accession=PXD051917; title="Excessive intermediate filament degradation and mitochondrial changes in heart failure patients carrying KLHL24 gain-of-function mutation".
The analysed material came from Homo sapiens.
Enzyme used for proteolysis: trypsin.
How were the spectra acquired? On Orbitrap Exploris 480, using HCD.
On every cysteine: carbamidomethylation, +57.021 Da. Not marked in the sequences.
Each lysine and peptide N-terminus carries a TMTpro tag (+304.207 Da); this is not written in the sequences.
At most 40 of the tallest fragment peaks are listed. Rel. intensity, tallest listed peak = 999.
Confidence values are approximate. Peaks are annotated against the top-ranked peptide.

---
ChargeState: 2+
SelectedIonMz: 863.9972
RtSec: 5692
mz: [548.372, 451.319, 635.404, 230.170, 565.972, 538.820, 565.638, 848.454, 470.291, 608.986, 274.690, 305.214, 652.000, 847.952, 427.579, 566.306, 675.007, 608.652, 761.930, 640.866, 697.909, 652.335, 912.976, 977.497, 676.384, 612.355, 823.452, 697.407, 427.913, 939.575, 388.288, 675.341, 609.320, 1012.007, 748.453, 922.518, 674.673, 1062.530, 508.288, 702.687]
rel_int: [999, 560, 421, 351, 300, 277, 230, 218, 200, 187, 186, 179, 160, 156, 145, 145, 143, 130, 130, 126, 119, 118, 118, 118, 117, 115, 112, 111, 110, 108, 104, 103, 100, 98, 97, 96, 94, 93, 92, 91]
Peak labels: intact tag at 305.21, y1 at 451.32, y2 at 548.37, b3 at 676.38, b4 at 823.45, b5 at 922.52
Candidate: ELEFVEQPK
Certainty: 99%
Modifications: only the fixed ones; Monoisotopic mass: 1725.9798 Da; Matched intensity: 28%; Backbone bonds with an ion: 5 of 8; Protein: Coiled-coil domain-containing protein 141 (CCDC141, Q6ZP82); Location: 807-815; Protein's organism: Homo sapiens; Order not shown by the fragments: E1-E3, E6-Q7